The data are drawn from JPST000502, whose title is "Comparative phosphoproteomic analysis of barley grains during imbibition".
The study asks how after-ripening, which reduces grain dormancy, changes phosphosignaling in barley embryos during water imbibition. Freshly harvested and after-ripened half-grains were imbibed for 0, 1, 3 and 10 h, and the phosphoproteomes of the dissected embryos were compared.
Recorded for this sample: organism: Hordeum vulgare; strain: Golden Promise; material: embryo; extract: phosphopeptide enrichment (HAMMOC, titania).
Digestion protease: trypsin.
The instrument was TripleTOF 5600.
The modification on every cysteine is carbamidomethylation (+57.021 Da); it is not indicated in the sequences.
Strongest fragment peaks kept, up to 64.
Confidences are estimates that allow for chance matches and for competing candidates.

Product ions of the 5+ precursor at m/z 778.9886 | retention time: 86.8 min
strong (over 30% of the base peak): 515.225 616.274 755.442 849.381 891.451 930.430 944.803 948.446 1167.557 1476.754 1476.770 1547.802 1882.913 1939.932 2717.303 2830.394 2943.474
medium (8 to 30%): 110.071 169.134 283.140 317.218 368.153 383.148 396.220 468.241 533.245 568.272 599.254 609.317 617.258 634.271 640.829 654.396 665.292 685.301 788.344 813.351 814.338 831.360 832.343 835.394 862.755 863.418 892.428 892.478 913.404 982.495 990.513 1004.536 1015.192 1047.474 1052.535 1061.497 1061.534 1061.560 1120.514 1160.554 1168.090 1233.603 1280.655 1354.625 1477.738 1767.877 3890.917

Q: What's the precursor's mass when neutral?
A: Multiplying (m/z − 1.00728) by 5 gives a neutral mass of 3889.907 Da.

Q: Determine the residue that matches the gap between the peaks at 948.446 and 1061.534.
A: Peak-to-peak difference 113.088; matches leucine or isoleucine (L/I), residue mass 113.084.

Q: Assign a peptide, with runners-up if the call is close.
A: EAANFTSQVIIMNHPGQIGN(+0.98)GYAPVLDCHTSHIAVK
P(correct): 90%

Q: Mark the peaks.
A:
  110.071 imm H
  283.140 internal PGQ
  317.218 y3
  368.153 b4-H2O
  383.148 internal MNH
  515.225 b5-H2O
  533.245 b5
  568.272 internal PGQIGN(+0.98)
  616.274 b6-H2O
  617.258 b6-NH3
  640.829 y11(2+)
  654.396 y6
  755.442 y7
  831.360 b8-H2O
  832.343 b8-NH3
  849.381 b8
  862.755 y24(3+)
  930.430 b9-H2O
  948.446 b9
  1052.535 y9
  1061.534 b10
  1167.557 y10
  1168.090 y22(2+)
  1280.655 y11
  1476.770 y13
  1547.802 y14
  1767.877 y16
  1882.913 y17
  1939.932 y18
  2717.303 y25
  2830.394 y26
  2943.474 y27
  3890.917 prec

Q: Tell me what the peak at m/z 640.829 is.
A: m/z 640.829 corresponds to y11(2+), i.e. the last 11 residues (LDCHTSHIAVK), charge 2+.

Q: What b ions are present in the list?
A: b5, b8, b9 and b10.

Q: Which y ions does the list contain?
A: y3, y6, y7, y9, y10, y11, y13, y14, y16, y17, y18, y22, y24, y25, y26 and y27.